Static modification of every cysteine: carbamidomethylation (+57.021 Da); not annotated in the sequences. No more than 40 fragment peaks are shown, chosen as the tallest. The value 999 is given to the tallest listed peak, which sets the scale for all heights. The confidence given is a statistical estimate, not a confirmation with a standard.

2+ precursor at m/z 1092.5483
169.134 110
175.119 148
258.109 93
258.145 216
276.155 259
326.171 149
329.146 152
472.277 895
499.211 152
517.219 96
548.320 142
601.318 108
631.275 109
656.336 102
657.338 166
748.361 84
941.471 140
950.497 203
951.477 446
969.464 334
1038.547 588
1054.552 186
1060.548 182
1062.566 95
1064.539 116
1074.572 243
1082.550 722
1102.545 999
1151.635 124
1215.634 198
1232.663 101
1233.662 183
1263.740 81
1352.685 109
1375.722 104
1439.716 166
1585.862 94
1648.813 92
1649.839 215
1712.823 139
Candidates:
  TSSATSPISHLPGSLM[Oxidation]EPVEK (90%)
PTMs: oxidation on M16 | Calculated mass: 2183.0780 Da | Share of listed intensity explained: 77% | Bond coverage: 9 of 20
Annotated peaks:
  276.155 y2
  472.277 y4
  601.318 y5
  748.361 y6
  1102.545 y10
  1215.634 y11
  1352.685 y12
  1439.716 y13
  1649.839 y15
  969.464 b10
  1082.550 b11
  1712.823 b17
  258.145 y2-H2O
  1038.547 y10-CH4SO
  1151.635 y11-CH4SO
  1375.722 y13-CH4SO
  1585.862 y15-CH4SO
  258.109 b3-H2O
  329.146 b4-H2O
  517.219 b6-H2O
  1064.539 b11-H2O
  1648.813 b17-CH4SO
  941.471 a10
  1054.552 a11
  1060.548 precursor-CH4SO++
  326.171 int(EPV)
  548.320 int(PISHL)
  631.275 int(PGSLM[Oxidation]E)

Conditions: Biological source: Homo sapiens. Sample conditions: material: cell line; strain: OVCAR5. Fragmentation technique: HCD.